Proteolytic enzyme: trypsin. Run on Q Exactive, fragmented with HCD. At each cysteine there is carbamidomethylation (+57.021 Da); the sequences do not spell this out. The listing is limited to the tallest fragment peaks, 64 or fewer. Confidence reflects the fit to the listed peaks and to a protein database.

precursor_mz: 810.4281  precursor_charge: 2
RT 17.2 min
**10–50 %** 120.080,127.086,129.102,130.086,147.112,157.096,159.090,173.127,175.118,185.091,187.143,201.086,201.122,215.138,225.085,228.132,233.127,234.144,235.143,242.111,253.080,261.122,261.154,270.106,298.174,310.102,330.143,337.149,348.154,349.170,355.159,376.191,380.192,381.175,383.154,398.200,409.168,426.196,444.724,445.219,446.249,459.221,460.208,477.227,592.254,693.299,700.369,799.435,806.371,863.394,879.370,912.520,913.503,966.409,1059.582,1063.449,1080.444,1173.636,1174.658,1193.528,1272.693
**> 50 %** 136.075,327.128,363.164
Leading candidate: SPYVNFLVARPDNK
Confidence: 0.99
Elemental formula: C74H114N20O21
Observed mass: 1618.842 Da
Cleavage: one end was not made by the enzyme
Order taken from the database: S1-P2, A9-D12
Annotated peaks:
y1 147.112
y2 261.154
y6 700.369
y7 799.435
y8 912.520
y9 1059.582
y10 1173.636
y11 1272.693
b2 185.091
b3 348.154
y1-18 129.102
y1-17 130.086
b3-18 330.143
a2 157.096
int PDN 327.128
F immonium 120.080
Y immonium 136.075